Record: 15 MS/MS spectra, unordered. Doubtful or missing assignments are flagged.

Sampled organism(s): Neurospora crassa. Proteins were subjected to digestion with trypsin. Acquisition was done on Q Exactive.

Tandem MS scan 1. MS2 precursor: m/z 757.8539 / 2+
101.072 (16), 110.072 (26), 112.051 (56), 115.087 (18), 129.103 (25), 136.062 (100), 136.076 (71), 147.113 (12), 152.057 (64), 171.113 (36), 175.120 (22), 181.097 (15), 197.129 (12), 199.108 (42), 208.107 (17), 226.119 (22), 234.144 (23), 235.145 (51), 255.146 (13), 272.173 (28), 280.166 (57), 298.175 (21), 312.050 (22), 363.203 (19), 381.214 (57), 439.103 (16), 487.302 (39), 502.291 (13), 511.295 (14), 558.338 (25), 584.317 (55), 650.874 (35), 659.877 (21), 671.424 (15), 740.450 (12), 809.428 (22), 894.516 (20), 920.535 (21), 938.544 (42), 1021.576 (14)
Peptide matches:
1. TPVT[Phospho]PTS[Phospho]IAPSRK (prob. 90%)
2. TPVT[Phospho]PT[Phospho]SIAPSRK (prob. 5%)
Protein match: Transmembrane protein (NCU03263, Q7SEG5)
Residues: 925-937
Ion assignments, assuming the first:
- b3-H2O, 280.166
- b4-H3PO4, 381.214
- y9-H3PO4, 938.544
- b2, 199.108
- y4, 487.302
- a2, 171.113
- y5, 558.338
- y1-H2O, 129.103
- b3, 298.175
- b2-H2O, 181.097
- y6, 671.424
- y7-H3PO4, 740.450
- y1, 147.113

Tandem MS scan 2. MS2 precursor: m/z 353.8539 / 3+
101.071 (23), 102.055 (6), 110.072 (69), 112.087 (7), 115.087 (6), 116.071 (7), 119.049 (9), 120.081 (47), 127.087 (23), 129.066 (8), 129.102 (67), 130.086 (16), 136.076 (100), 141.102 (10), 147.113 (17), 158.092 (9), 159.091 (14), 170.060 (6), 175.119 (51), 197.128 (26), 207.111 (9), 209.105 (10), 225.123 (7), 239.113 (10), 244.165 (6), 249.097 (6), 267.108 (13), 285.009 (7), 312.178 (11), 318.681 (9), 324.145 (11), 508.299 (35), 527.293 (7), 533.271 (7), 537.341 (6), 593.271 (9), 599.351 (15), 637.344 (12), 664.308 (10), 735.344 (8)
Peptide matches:
1. VWHEPVHR (prob. 98%)
Ion assignments:
- imm H, 110.072
- y1, 175.119
- y4, 508.299
- imm W, 159.091
- y5, 637.344
- y2, 312.178
- y1-NH3, 158.092
- imm R-NH3, 112.087
- imm E, 102.055

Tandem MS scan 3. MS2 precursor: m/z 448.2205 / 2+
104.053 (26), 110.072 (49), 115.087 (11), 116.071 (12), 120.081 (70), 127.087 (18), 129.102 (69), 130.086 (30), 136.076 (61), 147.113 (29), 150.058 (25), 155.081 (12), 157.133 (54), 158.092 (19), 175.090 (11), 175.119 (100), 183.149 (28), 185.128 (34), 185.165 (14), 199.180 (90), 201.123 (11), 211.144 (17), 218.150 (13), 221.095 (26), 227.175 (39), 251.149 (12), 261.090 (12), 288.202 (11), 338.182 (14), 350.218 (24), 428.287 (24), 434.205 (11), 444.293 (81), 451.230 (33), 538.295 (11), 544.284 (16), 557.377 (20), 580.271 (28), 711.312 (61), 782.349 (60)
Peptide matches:
1. IAMEFER (prob. 99%)
Protein match: SNF7 family protein (NCU00435, Q7RXS4)
Residues: 128-134
Ion assignments:
- y1, 175.119
- imm F, 120.081
- y5, 711.312
- y6, 782.349
- a2, 157.133
- b2, 185.128
- y3, 451.230
- y4, 580.271
- imm M, 104.053
- y1-NH3, 158.092
- y3-NH3, 434.205

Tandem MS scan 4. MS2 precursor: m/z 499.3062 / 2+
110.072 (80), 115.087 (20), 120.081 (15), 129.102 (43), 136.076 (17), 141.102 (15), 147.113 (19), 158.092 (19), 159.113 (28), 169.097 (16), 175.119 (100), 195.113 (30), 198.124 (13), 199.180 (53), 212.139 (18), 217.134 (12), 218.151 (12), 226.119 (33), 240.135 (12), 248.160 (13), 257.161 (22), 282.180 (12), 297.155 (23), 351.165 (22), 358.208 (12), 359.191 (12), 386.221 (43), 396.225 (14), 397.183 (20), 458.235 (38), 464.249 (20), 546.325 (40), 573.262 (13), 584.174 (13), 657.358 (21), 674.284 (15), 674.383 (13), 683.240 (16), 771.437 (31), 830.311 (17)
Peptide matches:
1. LLPQAVQTK (prob. 99%)
Protein match: Mitochondrial aspartate-glutamate transporter AGC1 (NCU01241, Q1K816)
Residues: 330-338
Ion assignments:
- a2, 199.180
- y1-H2O, 129.102
- y7^2, 386.221
- y5, 546.325
- y7, 771.437
- PQA internal, 297.155
- y6-NH3, 657.358
- y1, 147.113
- PQAV internal, 396.225
- y6, 674.383
- y2, 248.160
- y3-NH3, 359.191
- y3-H2O, 358.208

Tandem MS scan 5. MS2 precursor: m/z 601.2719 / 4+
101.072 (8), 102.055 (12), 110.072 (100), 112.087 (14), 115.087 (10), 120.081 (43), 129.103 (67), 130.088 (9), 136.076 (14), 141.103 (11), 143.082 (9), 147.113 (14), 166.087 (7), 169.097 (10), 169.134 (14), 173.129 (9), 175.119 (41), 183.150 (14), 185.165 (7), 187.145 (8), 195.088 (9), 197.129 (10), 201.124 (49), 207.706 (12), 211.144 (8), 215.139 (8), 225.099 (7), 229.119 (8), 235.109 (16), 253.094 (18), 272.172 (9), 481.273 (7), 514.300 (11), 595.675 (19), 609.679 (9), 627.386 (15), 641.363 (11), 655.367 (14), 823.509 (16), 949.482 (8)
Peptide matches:
1. SMHDFMS[Phospho]PTEQHAPVLEIPR (prob. 75%)
2. S[Phospho]MHDFMSPTEQHAPVLEIPR (prob. 5%)
3. SMHDFMSPT[Phospho]EQHAPVLEIPR (prob. 5%)
Protein match: C2H2-type domain-containing protein (NCU02994, Q1K941)
Residues: 995-1014
Ion assignments, assuming the first:
- imm H, 110.072
- imm F, 120.081
- y1, 175.119
- y7, 823.509
- y5, 627.386
- imm R-NH3, 112.087
- imm E, 102.055
- y4, 514.300
- y2, 272.172
- imm Q, 101.072

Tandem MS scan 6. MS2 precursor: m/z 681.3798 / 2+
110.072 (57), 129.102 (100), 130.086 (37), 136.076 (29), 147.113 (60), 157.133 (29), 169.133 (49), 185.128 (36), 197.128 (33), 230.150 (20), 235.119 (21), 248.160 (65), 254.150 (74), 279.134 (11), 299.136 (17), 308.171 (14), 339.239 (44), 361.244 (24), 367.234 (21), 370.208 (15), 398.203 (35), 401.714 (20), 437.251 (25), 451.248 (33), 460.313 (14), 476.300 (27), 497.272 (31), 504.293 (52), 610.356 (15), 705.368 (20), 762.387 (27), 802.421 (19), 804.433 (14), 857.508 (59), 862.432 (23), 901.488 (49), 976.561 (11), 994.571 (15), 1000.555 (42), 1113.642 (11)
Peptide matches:
1. KKYNLEYYLK (prob. 60%)
Ion assignments:
- y1-H2O, 129.102
- y1, 147.113
- y1-NH3, 130.086
- imm Y, 136.076

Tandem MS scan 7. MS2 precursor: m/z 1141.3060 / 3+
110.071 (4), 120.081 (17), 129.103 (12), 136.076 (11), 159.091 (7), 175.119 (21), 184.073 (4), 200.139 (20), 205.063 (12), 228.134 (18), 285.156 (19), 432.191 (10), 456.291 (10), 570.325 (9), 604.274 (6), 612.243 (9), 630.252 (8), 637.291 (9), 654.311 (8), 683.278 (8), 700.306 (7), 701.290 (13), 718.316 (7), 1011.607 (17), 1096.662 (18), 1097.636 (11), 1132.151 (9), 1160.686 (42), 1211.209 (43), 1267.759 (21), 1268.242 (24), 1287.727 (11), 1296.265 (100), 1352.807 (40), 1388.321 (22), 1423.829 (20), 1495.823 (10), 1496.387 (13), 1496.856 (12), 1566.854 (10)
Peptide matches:
1. NLGM[Oxidation]GSAAIGLTGAGIGIGLVFAALLNGVARNPALR (prob. 90%)
Protein match: ATP synthase subunit 9, mitochondrial (oli, P00842)
Residues: 81-116
Ion assignments:
- y27^2, 1296.265
- y25^2, 1211.209
- y24^2, 1160.686
- y28^2, 1352.807
- y29^2, 1388.321
- y26^2, 1267.759
- y1, 175.119
- y30^2, 1423.829
- a2, 200.139
- b3, 285.156
- b2, 228.134
- y22^2, 1096.662
- y20^2, 1011.607
- imm F, 120.081
- b8-NH3, 701.290
- GM[Oxidation] internal, 205.063
- y27-NH3^2, 1287.727
- y4, 456.291
- b4, 432.191
- y5, 570.325
- b7-NH3, 630.252
- b8-H2O, 700.306
- b8, 718.316

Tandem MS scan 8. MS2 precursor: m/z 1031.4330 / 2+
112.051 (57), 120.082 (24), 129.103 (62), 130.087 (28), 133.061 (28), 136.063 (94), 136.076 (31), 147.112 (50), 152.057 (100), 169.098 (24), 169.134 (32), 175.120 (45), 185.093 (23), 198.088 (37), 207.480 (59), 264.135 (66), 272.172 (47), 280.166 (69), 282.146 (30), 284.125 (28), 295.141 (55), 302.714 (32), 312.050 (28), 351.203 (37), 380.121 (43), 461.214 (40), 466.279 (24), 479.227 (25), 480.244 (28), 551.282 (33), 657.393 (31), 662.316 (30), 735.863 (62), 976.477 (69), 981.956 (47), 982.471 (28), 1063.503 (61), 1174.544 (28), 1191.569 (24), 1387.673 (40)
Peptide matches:
1. S[Phospho]QPTT[Phospho]PVQSPAEQAEGFK (prob. 90%)
2. S[Phospho]QPT[Phospho]TPVQSPAEQAEGFK (prob. 5%)
Protein match: DNAJ domain-containing protein (NCU00170, Q7RXN8)
Residues: 279-296
Ion assignments, assuming the first:
- y9, 976.477
- y14-H3PO4^2, 735.863
- y1-H2O, 129.103
- y10, 1063.503
- b3-H3PO4, 295.141
- y1, 147.112
- PTT[Phospho] internal, 380.121
- y13, 1387.673
- b2-H3PO4, 198.088
- y3, 351.203
- y5, 551.282
- y6-NH3, 662.316
- y11-NH3, 1174.544
- y1-NH3, 130.087
- y4, 480.244
- y11, 1191.569
- imm F, 120.082

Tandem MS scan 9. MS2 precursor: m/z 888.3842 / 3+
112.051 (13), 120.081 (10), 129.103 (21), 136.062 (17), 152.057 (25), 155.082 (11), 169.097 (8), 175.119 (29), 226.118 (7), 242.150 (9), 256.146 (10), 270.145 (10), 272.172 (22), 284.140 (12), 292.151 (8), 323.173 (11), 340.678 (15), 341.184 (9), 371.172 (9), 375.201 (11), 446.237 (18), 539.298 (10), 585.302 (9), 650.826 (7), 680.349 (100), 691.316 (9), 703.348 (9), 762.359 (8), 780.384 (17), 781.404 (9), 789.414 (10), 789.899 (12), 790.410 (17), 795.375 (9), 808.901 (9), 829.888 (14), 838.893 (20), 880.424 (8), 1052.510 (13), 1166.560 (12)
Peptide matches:
1. SS[Phospho]LAS[Phospho]NNAAAGPGPAANGSLDPHAAER (prob. 50%)
2. S[Phospho]SLAS[Phospho]NNAAAGPGPAANGSLDPHAAER (prob. 40%)
Protein match: VAD-4 (vad-4, Q7RWE7)
Residues: 986-1012
Ion assignments, assuming the first:
- y6, 680.349
- y1, 175.119
- y4, 446.237
- y16^2, 780.384
- y6^2, 340.678
- y10, 1052.510
- y11, 1166.560
- PGPA internal, 323.173
- y3, 375.201
- GP internal, 155.082
- b3-H3PO4, 270.145
- y7, 795.375
- y17^2, 808.901
- b4-H3PO4, 341.184
- y14^2, 703.348
- y5^2, 292.151
- PA internal, 169.097
- AGP internal, 226.118

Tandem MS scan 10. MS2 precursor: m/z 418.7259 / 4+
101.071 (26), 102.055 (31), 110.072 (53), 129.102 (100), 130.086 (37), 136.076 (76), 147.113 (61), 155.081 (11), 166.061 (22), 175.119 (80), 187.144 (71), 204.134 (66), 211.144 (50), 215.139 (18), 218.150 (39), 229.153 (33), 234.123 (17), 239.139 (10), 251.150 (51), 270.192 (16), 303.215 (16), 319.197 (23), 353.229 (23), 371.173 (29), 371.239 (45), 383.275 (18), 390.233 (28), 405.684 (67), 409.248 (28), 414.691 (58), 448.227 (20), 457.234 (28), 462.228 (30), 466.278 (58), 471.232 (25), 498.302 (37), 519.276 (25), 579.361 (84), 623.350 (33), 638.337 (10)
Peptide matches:
1. IHSHEHSLIVEATAK (prob. 99%)
Protein match: Phosphoribosylglycinamide formyltransferase (ad-9, Q7SD96)
Residues: 204-218
Ion assignments:
- y1-H2O, 129.102
- b7-H2O^2, 405.684
- y1, 147.113
- y9^2, 466.278
- b7^2, 414.691
- imm H, 110.072
- b2, 251.150
- y2, 218.150
- y1-NH3, 130.086
- imm E, 102.055
- b8-H2O^2, 462.228
- b6^2, 371.173
- b4-H2O, 457.234
- y4, 390.233
- y5, 519.276
- b8^2, 471.232
- y3, 319.197

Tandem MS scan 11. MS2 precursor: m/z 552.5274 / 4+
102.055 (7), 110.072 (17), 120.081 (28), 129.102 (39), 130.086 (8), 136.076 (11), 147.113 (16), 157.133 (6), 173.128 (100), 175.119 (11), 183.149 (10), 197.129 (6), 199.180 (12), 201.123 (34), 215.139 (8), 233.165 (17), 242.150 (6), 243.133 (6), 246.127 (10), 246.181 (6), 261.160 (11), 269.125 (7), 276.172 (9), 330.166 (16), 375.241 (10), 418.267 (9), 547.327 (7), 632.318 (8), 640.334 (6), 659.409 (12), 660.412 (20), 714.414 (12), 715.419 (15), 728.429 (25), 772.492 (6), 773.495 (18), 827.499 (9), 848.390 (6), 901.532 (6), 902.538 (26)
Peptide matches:
1. WKPGNPIGMIGAHTDSPC[Carbamidomethyl]LR (prob. 60%)
Ion assignments:
- imm H, 110.072
- y1, 175.119
- y5, 632.318
- y7, 848.390

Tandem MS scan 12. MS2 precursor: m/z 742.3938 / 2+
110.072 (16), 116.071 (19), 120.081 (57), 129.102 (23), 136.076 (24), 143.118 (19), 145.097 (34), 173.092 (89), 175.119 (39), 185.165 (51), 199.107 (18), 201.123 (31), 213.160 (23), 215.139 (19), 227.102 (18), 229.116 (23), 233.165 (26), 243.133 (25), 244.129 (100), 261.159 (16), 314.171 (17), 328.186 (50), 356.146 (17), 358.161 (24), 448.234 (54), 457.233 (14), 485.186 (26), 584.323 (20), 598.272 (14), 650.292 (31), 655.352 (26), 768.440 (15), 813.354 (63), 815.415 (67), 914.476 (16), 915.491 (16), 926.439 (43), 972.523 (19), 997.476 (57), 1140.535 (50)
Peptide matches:
1. VLDLEVPEEELAK (prob. 90%)
Protein match: dihydroxy-acid dehydratase (NCU04579, Q1K658)
Residues: 549-561
Ion assignments:
- y7, 815.415
- a2, 185.165
- b3, 328.186
- y2-NH3, 201.123
- b2, 213.160
- y1-H2O, 129.102
- y8, 914.476

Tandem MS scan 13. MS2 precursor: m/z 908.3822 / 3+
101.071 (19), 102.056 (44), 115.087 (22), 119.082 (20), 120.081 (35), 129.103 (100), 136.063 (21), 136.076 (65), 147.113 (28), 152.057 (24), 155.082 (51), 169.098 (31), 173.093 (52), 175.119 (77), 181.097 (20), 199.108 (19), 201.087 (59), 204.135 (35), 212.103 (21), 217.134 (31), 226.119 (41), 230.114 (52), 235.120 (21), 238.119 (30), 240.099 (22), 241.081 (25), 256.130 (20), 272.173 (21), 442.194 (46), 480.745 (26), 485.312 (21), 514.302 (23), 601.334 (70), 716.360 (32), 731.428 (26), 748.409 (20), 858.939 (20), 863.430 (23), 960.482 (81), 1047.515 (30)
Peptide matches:
1. TQTEATSDS[Phospho]YPGTADASPFDSPLER (prob. 25%)
2. TQTEATSDSYPGT[Phospho]ADASPFDSPLER (prob. 25%)
3. TQTEATS[Phospho]DSYPGTADASPFDSPLER (prob. 10%)
4. TQT[Phospho]EATSDSYPGTADASPFDSPLER (prob. 10%)
Ion assignments, assuming the first:
- y8, 960.482
- y1, 175.119
- y5, 601.334
- imm Y, 136.076
- EA internal, 201.087
- AT internal, 173.093
- b2, 230.114
- PG internal, 155.082
- b4-H2O, 442.194
- imm E, 102.056
- imm F, 120.081
- y6, 716.360
- PGT-H2O internal, 238.119
- y9, 1047.515
- y8^2, 480.745
- y7, 863.430
- y4, 514.302
- b2-H2O, 212.103
- PGT internal, 256.130
- imm Q, 101.071

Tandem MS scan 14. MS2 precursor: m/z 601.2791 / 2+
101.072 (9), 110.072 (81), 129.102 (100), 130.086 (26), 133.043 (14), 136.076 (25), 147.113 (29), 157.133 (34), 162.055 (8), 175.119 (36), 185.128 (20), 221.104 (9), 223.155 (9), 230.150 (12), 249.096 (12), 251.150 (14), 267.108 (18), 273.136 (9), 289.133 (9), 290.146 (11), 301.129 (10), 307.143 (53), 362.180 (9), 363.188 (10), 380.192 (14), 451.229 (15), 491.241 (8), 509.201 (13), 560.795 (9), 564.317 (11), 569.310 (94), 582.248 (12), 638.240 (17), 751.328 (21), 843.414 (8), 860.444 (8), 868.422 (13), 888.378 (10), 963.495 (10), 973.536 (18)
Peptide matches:
1. ALEHLESDC[Carbamidomethyl]K (prob. 99%)
Protein match: NMDA receptor-regulated protein 1 (NCU07936, Q7S9Y2)
Residues: 206-215
Ion assignments:
- y1-H2O, 129.102
- imm H, 110.072
- y2, 307.143
- a2, 157.133
- y1, 147.113
- y1-NH3, 130.086
- y6, 751.328
- b2, 185.128
- y5, 638.240
- b4, 451.229
- imm C(cam), 133.043
- LEH internal, 380.192
- y4, 509.201
- b5, 564.317
- y7, 888.378
- y2-H2O, 289.133
- LEH-H2O internal, 362.180

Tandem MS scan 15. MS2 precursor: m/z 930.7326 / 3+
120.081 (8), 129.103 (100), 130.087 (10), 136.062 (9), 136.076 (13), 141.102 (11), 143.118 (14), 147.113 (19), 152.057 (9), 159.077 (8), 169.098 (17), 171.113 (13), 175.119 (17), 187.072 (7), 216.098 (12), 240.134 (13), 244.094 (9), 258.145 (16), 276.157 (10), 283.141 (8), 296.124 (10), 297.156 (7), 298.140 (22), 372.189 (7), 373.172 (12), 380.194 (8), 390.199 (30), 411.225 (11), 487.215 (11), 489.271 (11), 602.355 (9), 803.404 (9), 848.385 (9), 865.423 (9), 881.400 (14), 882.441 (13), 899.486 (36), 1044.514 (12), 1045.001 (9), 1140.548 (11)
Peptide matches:
1. GEKGDS[Phospho]SAGSRPDSAT[Phospho]EVPAELVNEK (prob. 10%)
2. GEKGDSS[Phospho]AGSRPDSAT[Phospho]EVPAELVNEK (prob. 10%)
3. GEKGDSSAGSRPDS[Phospho]AT[Phospho]EVPAELVNEK (prob. 10%)
4. GEKGDS[Phospho]SAGSRPDS[Phospho]ATEVPAELVNEK (prob. 10%)
Ion assignments, assuming the first:
- y1-H2O, 129.103
- y8, 899.486
- y3, 390.199
- b3-NH3, 298.140
- y1, 147.113
- y2-H2O, 258.145
- SAG internal, 216.098
- y3-NH3, 373.172
- b5, 487.215
- y4, 489.271
- PAEL internal, 411.225
- y1-NH3, 130.087
- y2, 276.157
- y5, 602.355
- a2, 159.077
- b4, 372.189
- b3-H2O, 297.156
- b2, 187.072